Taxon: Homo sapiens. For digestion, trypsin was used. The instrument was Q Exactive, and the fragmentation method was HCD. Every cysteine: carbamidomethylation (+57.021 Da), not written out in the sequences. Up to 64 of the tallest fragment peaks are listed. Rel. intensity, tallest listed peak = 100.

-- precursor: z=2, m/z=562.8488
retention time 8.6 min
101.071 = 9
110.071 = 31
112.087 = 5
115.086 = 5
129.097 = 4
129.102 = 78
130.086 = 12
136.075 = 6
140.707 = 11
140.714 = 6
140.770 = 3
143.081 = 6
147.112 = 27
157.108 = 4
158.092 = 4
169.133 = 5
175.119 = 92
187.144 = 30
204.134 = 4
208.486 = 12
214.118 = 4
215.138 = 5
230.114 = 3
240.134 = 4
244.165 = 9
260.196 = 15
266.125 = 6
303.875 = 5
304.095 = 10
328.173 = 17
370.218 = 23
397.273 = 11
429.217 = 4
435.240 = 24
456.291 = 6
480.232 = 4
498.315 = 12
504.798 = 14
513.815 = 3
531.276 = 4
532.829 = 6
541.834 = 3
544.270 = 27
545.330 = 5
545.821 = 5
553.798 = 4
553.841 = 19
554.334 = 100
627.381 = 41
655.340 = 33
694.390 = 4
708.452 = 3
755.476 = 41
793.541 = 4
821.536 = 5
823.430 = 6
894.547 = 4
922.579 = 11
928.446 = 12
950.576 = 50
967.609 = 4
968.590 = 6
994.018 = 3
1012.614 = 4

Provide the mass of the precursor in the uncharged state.
Take the m/z, subtract 1.00728, multiply what remains by 2, and you get 1123.683 Da.

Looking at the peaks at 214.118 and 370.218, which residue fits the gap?
Gap: 156.100 | Match: arginine (R) | Residue mass: 156.101

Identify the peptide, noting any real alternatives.
VNRKPIIER (99%)

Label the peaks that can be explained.
112.09: Imm-R-NH3; 157.11: y1-H2O; 158.09: y1-NH3; 175.12: y1; 214.12: b2; 370.22: b3; 456.29: y7++; 498.32: b4; 504.80: y8-NH3++; 553.84: p-H2O++; 554.33: p-NH3++; 627.38: y5; 708.45: b6; 755.48: y6; 793.54: a7; 821.54: b7; 894.55: y7-NH3; 922.58: a8; 950.58: b8